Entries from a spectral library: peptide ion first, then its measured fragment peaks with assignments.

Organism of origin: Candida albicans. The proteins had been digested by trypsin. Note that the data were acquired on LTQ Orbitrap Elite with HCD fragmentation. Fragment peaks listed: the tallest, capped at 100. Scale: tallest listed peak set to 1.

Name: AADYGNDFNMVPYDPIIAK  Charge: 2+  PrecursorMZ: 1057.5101
x:101.07, height:0.115
x:110.07, height:0.210
x:115.09, height:0.139, ann:a_2
x:116.07, height:0.074
x:120.08, height:0.391, ann:immonium F
x:120.20, height:0.077
x:129.10, height:0.393, ann:y_1-H2O
x:130.07, height:0.276
x:130.09, height:0.217, ann:y_1-NH3
x:136.06, height:0.213
x:136.08, height:0.560, ann:immonium Y
x:141.07, height:0.104
x:143.08, height:0.123, ann:b_2
x:144.08, height:0.127
x:147.11, height:0.443, ann:y_1
x:156.08, height:0.093
x:173.13, height:0.095
x:175.12, height:0.187
x:183.15, height:0.215
x:186.13, height:0.081
x:197.13, height:0.078
x:200.14, height:0.115, ann:y_2-H2O
x:211.11, height:0.078
x:211.15, height:0.223
x:212.14, height:0.079
x:213.16, height:0.090
x:215.14, height:0.119
x:216.10, height:0.207
x:217.08, height:0.077
x:218.15, height:0.146, ann:y_2
x:227.18, height:0.088
x:228.14, height:0.153
x:229.12, height:0.095
x:233.10, height:0.119
x:240.14, height:0.295
x:243.13, height:0.094
x:244.09, height:0.118
x:244.17, height:0.142
x:251.10, height:0.139
x:258.11, height:0.406, ann:b_3
x:258.15, height:0.083
x:261.09, height:0.161
x:263.14, height:0.080
x:314.11, height:0.385
x:316.11, height:0.084
x:324.23, height:0.101, ann:internal PII
x:325.19, height:0.122
x:326.17, height:0.092, ann:internal DPI
x:331.24, height:0.252, ann:y_3
x:348.07, height:0.078
x:353.22, height:0.150
x:374.17, height:0.085
x:376.15, height:0.368, ann:internal PYD
x:385.15, height:0.079
x:386.15, height:0.113
x:395.27, height:0.092, ann:internal PIIA
x:444.25, height:0.083
x:450.17, height:0.137, ann:internal DYGN
x:467.26, height:0.227
x:487.53, height:0.077
x:516.25, height:0.107
x:541.37, height:0.818, ann:y_5
x:566.34, height:0.164
x:586.29, height:0.177, ann:internal PYDPI
x:599.81, height:0.118
x:600.31, height:0.120
x:656.39, height:0.089
x:699.38, height:0.176, ann:internal PYDPII
x:700.37, height:0.087
x:731.34, height:0.185
x:770.42, height:0.137
x:797.43, height:0.116
x:828.33, height:0.078
x:860.39, height:0.112
x:861.40, height:0.133
x:916.52, height:1.000, ann:y_8
x:934.49, height:0.102
x:949.20, height:0.082
x:950.17, height:0.075
x:973.47, height:0.217
x:974.47, height:0.325
x:1015.58, height:0.139
x:1016.59, height:0.145
x:1059.57, height:0.406
x:1073.54, height:0.092
x:1198.61, height:0.086
x:1199.60, height:0.094
x:1218.58, height:0.141
x:1219.58, height:0.160
x:1260.68, height:0.113, ann:y_11
x:1283.67, height:0.172
x:1319.63, height:0.104
x:1340.69, height:0.136
x:1421.68, height:0.107
x:1434.63, height:0.132
x:1435.68, height:0.162
x:1453.71, height:0.106
x:1495.74, height:0.091
x:1511.74, height:0.214
x:1548.73, height:0.166
P(correct): 90%